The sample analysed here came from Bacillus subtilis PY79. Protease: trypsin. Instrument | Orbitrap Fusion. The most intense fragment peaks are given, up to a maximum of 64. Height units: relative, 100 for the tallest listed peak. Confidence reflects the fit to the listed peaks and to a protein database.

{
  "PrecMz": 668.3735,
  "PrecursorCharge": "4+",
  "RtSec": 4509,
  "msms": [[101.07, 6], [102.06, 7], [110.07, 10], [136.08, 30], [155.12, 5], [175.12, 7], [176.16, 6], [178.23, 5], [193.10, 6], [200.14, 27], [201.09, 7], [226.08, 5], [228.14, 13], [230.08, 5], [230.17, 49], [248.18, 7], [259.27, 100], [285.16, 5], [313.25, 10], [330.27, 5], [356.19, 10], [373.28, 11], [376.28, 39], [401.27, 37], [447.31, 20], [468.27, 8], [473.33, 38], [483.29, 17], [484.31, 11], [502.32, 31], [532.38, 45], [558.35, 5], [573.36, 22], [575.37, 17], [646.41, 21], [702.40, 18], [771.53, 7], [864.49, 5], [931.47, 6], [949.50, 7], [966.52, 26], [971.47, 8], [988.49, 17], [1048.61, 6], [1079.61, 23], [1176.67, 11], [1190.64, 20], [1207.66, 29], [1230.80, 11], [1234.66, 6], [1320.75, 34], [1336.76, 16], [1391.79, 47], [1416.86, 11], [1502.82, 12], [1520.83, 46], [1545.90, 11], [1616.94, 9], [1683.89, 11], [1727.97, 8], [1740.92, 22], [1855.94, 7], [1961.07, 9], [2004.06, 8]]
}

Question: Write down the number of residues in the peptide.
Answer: 21 residues in total.

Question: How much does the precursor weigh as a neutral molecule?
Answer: 2669.465 Da = 4 × (m/z − 1.00728).

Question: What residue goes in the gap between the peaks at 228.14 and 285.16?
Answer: The residue matching the gap of 57.02 is glycine (G), residue mass 57.02.

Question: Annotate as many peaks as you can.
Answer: [(101.07, "immonium Q"), (102.06, "immonium E"), (200.14, "a2"), (228.14, "b2"), (230.17, "tag ion"), (285.16, "b3"), (356.19, "b4"), (376.28, "y1"), (447.31, "y2"), (558.35, "y3-NH3"), (575.37, "y3"), (646.41, "y4"), (864.49, "y12-NH3²⁺"), (1230.80, "y7"), (1416.86, "y9"), (1545.90, "y10"), (1616.94, "y11"), (1727.97, "y12-NH3"), (1961.07, "y14")]

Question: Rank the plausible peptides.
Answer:
- NIGAILQTDQAEADK(tmt)NIAQAK(tmt)	0.99

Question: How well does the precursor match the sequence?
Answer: Using the theoretical m/z of 668.3761, one obtains an error of -3.9 ppm.